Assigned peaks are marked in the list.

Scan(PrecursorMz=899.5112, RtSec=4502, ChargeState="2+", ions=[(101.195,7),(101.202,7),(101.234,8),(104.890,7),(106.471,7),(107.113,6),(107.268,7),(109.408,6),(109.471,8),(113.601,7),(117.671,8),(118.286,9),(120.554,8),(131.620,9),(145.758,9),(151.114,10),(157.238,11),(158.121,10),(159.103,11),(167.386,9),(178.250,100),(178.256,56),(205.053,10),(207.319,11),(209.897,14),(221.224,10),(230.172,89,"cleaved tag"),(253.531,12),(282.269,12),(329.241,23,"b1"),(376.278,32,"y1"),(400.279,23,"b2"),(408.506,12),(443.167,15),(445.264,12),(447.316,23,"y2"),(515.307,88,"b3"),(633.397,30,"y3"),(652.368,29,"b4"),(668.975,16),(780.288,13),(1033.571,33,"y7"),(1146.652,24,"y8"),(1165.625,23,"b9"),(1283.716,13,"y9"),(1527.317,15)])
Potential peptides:
1. [TMT6plex]-VADHLNTGQWAK[TMT6plex] | 99%
Calculated mass: 1796.9939 Da | Precursor error: +7.7 ppm | Explained intensity: 48% | Bonds covered: 8 of 11

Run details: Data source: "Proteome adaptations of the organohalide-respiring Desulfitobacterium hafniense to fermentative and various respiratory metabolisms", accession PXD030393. The sample comes from Desulfitobacterium hafniense DCB-2. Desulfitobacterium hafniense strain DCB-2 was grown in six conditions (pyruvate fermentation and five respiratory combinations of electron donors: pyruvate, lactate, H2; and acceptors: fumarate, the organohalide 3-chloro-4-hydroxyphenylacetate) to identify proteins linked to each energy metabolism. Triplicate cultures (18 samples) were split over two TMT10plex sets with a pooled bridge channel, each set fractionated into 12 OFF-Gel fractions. The peptides come from proteins digested with trypsin. Instrument = Orbitrap Fusion Lumos; fragmentation = HCD.